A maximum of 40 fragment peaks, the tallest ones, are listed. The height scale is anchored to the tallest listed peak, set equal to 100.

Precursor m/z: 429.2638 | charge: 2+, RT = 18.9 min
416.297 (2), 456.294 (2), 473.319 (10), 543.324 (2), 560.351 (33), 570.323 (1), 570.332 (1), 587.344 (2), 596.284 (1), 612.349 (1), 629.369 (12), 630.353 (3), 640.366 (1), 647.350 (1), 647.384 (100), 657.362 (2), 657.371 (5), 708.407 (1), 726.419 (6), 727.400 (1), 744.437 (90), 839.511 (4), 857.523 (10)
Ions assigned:
y3 +LKR 416.30
y4 +G 473.32
y5 +S 560.35
y6 +S 647.38
y7 +P 744.44
y4-NH3 456.29
y5-NH3 543.32
y6-H2O 629.37
y6-NH3 630.35
y7-H2O 726.42
p 857.52
internal-PSSGLK 570.32
Suggested sequence: LPSSGLKR (99%)
Molecular formula: C37H68N12O11
Calculated monoisotopic mass: 856.5131 Da
Share of listed intensity explained: 92%
Bonds covered: 5 of 7
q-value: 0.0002

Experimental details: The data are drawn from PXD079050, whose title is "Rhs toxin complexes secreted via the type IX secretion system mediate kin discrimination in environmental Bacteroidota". The material is from Chryseobacterium nematophagum. The protease used was trypsin. Instrument = timsTOF HT.